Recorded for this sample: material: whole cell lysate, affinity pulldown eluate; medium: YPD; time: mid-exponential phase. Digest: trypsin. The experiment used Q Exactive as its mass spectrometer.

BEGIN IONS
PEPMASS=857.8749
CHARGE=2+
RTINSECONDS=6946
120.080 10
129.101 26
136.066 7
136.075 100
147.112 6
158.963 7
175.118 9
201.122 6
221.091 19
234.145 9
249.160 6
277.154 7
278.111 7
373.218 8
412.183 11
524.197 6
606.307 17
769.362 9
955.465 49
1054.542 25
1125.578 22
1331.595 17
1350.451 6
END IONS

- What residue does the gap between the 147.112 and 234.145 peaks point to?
  gap=87.033; residue=serine (S); residue mass=87.032

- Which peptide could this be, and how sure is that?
  YGYGC[Methylthio]AVVSYSADVSK
Match probability: 99%
Alternatives: none

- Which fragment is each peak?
  147.112 y1 | 234.145 y2 | 606.307 y6 | 769.362 y7 | 955.465 y9 | 1054.542 y10 | 1125.578 y11 | 1331.595 y13 | 221.091 b2 | 129.101 y1-18 | 278.111 internal GYG | 136.075 imm. Y

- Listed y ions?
  y1, y2, y6, y7, y9, y10, y11 and y13.